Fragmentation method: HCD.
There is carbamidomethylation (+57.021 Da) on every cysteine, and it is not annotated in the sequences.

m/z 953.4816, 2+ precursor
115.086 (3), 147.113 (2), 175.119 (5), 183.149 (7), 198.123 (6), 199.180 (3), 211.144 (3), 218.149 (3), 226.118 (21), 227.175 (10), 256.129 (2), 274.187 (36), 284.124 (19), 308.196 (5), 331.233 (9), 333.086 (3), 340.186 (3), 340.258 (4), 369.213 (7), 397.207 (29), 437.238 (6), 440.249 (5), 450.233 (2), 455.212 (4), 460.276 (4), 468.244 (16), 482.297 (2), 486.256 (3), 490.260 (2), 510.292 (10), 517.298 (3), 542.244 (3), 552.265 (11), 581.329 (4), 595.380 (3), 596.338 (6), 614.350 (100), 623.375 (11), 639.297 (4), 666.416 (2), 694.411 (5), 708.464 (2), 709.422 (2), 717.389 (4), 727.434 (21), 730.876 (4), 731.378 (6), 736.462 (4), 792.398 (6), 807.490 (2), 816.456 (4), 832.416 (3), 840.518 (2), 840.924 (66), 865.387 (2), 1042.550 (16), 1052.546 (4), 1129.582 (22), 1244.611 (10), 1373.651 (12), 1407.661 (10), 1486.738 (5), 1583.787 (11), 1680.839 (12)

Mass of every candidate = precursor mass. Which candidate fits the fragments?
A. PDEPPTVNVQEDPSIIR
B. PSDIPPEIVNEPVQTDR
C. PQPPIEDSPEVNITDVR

Candidate C. Per candidate, the matched b and y ions number 1 for A, 1 for B and 15 for C.

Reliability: very strong, 99%
Labelled peaks:
175.119: y1
274.187: y2
490.260: y4
717.389: y6
816.456: y7
1042.550: y9
1129.582: y10
1244.611: y11
1373.651: y12
1486.738: y13
1583.787: y14
792.398: y14(2+)
1680.839: y15
840.924: y15(2+)
226.118: b2
832.416: y15-17(2+)
198.123: a2
308.196: int PPI
340.186: int PIE
437.238: int PPIE
455.212: int PIED
542.244: int PIEDS
552.265: int PPIED
639.297: int PPIEDS